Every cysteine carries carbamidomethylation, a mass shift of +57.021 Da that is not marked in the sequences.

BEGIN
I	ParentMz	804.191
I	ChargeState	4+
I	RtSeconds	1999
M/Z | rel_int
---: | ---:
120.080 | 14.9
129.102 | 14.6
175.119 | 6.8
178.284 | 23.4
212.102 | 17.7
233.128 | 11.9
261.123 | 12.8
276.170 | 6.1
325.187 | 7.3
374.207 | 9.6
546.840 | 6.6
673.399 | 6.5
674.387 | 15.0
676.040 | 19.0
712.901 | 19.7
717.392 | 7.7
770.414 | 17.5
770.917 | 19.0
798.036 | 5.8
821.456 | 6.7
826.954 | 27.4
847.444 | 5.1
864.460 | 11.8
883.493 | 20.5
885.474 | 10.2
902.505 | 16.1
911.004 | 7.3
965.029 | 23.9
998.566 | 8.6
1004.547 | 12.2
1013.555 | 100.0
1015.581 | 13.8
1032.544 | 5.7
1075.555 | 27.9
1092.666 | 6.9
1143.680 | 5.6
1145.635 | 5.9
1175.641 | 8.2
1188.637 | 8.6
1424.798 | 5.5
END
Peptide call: no peptide assigned

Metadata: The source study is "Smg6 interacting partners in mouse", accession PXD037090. Derived from Mus musculus. Sample conditions: material: chromatoid body from testis; genotype: Smg6 germ-cell conditional knockout (Ngn3-Cre); extract: DDX4 immunoprecipitation (chromatoid body isolation). The proteins underwent trypsin digestion. Fragmentation was carried out by HCD, with LTQ Orbitrap Elite as the instrument.